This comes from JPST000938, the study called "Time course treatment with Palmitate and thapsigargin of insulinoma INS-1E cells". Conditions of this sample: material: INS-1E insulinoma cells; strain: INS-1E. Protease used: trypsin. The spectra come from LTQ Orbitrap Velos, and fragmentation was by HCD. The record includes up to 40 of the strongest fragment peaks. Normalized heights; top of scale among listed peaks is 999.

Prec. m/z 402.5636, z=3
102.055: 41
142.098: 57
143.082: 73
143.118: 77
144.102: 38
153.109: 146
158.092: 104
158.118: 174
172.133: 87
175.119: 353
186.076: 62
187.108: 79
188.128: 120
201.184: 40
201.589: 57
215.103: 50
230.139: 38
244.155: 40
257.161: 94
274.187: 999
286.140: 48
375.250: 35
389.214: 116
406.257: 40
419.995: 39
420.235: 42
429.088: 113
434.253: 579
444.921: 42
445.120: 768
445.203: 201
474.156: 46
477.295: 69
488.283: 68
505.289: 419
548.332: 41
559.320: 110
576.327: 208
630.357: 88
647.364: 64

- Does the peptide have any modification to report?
  Yes, list an iTRAQ 8-plex tag on the N-terminus.

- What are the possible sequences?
    (itraq8)-EAAAAVDVR - 0.99

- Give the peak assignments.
  y2	274.187
b1	434.253
b2	505.289
y1	175.119
b3	576.327
y3	389.214
y5	559.320
y1-17	158.092
y2-17	257.161
y6	630.357
int VD-28	187.108
int AA	143.082
a2	477.295
y4	488.283
b4	647.364
int VD	215.103
int AVD	286.140
a3	548.332
immonium E	102.055
a1	406.257

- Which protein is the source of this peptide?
  Disco-interacting protein 2 homolog C (Dip2c, D3ZZB0, Rattus norvegicus), residues 1158 to 1166; it is shared, with other genes numbering 2.

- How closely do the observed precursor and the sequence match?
  The deviation from the calculated m/z of 402.5646 is -2.4 ppm.

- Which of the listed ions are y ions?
  y1, y2, y3, y4, y5 and y6.